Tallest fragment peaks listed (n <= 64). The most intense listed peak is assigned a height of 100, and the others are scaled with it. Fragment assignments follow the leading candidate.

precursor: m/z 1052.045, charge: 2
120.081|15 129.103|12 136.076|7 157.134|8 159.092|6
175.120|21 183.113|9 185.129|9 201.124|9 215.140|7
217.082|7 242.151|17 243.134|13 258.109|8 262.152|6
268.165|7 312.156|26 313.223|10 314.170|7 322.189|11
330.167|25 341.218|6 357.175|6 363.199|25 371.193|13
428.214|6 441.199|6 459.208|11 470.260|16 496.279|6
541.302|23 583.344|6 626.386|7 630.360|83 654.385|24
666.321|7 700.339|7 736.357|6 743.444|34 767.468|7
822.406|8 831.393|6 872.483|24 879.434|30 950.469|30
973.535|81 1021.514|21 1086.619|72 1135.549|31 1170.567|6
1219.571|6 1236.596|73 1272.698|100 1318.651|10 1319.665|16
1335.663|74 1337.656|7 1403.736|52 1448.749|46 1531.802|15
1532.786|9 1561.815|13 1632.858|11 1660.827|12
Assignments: {"y1 +R": 175.120, "y2 +S": 262.152, "y3 +T": 363.199, "y6 +PAV": 630.360, "y7 +L": 743.444, "y8 +E": 872.483, "y9 +T": 973.535, "y10 +L": 1086.619, "y11 +W": 1272.698, "y12 +M": 1403.736, "y13 +Q": 1531.802, "y14 +E": 1660.827, "b2 +LS": 201.124, "b3 +E": 330.167, "b7": 831.393, "y14-NH3++": 822.406, "b2-H2O": 183.113, "b3-H2O": 312.156, "int. LT": 215.140, "int. SE": 217.082, "int. EL": 243.134, "int. EQ": 258.109, "int. PAV": 268.165, "int. LEQ": 371.193, "int. SELE": 459.208, "immonium W": 159.092}
Suggested sequence: LSELEQMWLTELPAVTSR (high, 99%)
Modified residues: none
Formula: C93H151N23O30S
Theoretical neutral mass: 2102.0718 Da
Intensity explained: 53%
Backbone bonds with an ion: 14 of 17
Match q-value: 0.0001
Measured neutral mass: 2102.075 Da

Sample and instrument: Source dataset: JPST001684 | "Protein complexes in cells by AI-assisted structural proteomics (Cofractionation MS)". The specimen is from Bacillus subtilis subsp. subtilis str. 168. Recorded for this sample: strain: 168. Proteolysis: trypsin. Acquisition was done on Q Exactive.